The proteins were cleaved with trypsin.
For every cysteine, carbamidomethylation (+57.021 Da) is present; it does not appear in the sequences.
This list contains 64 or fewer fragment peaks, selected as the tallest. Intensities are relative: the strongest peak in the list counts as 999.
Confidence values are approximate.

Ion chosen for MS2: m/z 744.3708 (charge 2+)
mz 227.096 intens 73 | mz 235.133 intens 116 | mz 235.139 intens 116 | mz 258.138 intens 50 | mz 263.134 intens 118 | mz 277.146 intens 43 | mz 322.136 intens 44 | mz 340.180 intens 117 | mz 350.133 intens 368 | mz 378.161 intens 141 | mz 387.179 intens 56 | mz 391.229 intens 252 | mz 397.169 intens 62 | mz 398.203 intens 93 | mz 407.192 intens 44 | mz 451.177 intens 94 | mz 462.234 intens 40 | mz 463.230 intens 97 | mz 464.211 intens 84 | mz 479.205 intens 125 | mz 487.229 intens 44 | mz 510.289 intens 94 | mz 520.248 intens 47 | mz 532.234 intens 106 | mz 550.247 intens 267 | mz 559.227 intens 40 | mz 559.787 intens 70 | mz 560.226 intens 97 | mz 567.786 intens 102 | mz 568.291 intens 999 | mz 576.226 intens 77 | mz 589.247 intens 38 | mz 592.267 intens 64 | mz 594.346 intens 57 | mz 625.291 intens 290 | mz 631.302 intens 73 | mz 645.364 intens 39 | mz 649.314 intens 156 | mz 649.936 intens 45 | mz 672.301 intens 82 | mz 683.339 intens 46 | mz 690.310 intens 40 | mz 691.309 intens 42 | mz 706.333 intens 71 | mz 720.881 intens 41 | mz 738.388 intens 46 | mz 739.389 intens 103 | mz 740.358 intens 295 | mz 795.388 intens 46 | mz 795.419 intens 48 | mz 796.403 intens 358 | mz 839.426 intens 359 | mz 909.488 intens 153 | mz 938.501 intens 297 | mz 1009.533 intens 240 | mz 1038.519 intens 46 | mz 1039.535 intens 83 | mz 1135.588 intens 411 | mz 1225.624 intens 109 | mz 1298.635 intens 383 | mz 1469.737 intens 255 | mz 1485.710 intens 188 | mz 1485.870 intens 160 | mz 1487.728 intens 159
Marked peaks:
ion	m/z
y(3) +MEK	407.192
y(5) +YL	683.339
y(6) +G	740.358
y(7) +V	839.426
y(8) +V	938.501
y(9) +A	1009.533
b(2) +YV	263.134
b(3) +D	378.161
b(4) +T	479.205
b(5) +A	550.247
b(6) +V	649.314
y(2)-H2O	258.138
b(5)-H2O	532.234
b(6)-H2O	631.302
a(2)	235.139
precursor	1487.728
Best hit: YVDTAVVGYLMEK (99%)
Modified residues: none
Explained intensity: 29%
Backbone bonds with an ion: 8 of 12